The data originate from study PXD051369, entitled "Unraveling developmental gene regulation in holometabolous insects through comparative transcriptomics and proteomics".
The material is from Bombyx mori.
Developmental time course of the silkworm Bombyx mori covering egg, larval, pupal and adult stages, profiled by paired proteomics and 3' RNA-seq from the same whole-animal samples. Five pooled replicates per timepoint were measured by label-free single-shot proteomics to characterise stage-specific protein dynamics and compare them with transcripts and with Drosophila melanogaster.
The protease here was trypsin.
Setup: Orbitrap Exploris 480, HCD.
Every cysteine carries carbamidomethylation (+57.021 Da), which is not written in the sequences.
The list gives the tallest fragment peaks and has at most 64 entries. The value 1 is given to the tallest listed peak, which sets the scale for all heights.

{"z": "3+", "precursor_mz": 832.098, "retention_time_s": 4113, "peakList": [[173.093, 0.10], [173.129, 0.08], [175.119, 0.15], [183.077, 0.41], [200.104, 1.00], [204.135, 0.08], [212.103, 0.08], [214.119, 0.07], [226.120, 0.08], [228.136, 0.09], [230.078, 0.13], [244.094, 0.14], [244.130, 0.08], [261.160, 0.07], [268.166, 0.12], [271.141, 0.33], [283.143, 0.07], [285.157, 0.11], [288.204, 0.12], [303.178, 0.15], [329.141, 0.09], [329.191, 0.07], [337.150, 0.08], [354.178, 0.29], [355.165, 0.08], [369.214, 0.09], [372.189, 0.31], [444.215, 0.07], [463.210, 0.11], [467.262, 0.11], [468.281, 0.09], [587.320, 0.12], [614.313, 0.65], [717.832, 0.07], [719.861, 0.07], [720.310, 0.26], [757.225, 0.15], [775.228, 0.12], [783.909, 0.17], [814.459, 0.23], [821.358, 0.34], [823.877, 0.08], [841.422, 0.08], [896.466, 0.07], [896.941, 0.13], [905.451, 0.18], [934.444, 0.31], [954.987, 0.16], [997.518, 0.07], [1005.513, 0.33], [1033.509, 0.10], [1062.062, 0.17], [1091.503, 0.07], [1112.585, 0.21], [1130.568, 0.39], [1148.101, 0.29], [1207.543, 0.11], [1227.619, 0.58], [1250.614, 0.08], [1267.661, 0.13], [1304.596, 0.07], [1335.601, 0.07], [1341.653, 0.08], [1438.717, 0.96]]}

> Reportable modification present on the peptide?
No, nothing to report.

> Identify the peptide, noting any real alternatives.
AQATLTVQDKPNPPVLTGAECGAR [confident, 99%]

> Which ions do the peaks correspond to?
200.104 → b2
1438.717 → y14
614.313 → y12^2
1227.619 → y12
183.077 → b2-NH3
1130.568 → y11
821.358 → y8
271.141 → b3
1005.513 → y19^2
372.189 → b4
934.444 → y9
1148.101 → y22^2
354.178 → b4-H2O
720.310 → y7
1112.585 → y21^2
905.451 → y17^2
1062.062 → y20^2
783.909 → y15^2
954.987 → y18^2
303.178 → y3
175.119 → y1
244.094 → int. QD
896.941 → y17-NH3^2
1267.661 → b12
463.210 → y4
467.262 → b5-H2O
173.093 → int. AT
1033.509 → y10
468.281 → int. PVLTG
228.136 → int. VQ
355.165 → b4-NH3
244.130 → int. DK
212.103 → int. PN
1341.653 → y13
841.422 → y16^2
719.861 → y14^2

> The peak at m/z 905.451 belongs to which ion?
Ion y17^2 is the peak at m/z 905.451: the last 17 residues (QDKPNPPVLTGAECGAR), charge 2+.

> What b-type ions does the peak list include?
b2, b3, b4 and b12.

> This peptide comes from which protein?
Hemolin (A0A8R2QR76), residues 599 to 622 (other genes whose proteins hold it: 3).